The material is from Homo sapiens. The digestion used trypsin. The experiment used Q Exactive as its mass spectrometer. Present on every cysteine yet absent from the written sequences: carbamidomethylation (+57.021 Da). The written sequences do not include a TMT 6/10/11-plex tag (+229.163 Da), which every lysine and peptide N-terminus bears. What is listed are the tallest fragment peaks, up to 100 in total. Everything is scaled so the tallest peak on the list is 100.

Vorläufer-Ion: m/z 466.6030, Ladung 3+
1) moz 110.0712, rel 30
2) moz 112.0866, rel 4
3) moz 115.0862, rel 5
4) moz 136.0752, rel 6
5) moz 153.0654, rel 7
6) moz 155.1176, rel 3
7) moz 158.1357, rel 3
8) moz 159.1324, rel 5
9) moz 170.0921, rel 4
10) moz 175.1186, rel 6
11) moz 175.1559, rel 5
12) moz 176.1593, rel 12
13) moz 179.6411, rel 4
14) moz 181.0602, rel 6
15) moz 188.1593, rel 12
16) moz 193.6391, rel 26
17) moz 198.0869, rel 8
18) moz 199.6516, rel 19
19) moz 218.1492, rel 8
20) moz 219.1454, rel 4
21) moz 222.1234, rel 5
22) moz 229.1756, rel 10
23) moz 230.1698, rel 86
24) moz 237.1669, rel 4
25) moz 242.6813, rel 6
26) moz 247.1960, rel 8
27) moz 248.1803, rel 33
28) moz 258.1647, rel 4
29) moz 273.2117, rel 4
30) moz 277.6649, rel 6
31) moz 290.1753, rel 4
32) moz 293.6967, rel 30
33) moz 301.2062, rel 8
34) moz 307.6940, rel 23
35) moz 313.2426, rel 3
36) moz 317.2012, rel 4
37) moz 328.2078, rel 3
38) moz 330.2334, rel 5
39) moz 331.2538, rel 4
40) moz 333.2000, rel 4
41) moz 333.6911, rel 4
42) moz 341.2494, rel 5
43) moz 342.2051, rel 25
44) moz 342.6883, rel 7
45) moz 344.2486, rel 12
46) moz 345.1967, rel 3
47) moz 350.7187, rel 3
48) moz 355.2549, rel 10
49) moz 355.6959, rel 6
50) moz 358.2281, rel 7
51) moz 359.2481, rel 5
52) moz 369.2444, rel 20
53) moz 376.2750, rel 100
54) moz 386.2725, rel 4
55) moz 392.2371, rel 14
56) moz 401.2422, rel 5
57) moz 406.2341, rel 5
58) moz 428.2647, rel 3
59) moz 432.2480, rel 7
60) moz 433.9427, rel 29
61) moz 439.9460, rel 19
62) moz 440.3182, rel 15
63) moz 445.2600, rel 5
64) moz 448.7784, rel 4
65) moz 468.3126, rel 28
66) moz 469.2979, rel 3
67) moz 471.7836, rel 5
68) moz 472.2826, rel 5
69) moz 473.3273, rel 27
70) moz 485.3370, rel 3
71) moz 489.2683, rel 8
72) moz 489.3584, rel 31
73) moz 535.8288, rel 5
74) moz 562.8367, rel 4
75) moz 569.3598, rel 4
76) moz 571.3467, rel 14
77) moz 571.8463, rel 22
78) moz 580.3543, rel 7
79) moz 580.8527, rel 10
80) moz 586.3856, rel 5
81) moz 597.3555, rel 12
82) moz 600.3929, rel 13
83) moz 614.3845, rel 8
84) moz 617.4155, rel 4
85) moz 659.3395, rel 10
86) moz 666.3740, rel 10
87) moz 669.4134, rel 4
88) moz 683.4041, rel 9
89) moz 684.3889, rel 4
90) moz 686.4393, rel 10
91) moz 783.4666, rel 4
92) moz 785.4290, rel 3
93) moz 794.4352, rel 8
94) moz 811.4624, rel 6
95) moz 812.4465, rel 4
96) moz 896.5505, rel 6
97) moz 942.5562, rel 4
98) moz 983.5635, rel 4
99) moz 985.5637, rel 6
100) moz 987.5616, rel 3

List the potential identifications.
RVES(ph)QLK (almost certain)

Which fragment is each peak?
* 376.28 = y1
* 230.17 = whole tag
* 489.36 = y2
* 433.94 = p-H3PO4 3+
* 468.31 = b2-NH3
* 193.64 = b1 2+
* 342.21 = b4-H3PO4 2+
* 307.69 = b3 2+
* 600.39 = y3-NH3
* 597.36 = b3-NH3
* 686.44 = y4-H3PO4
* 683.40 = b4-H3PO4
* 614.38 = b3
* 811.46 = b5-H3PO4
* 406.23 = b5-H3PO4 2+
* 586.39 = a3
* 359.25 = y1-NH3
* 386.27 = b1
* 112.09 = Imm-R-NH3
* 617.42 = y3
* 485.34 = b2

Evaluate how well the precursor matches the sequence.
The calculated m/z comes out at 466.6021, for an error of +1.9 ppm.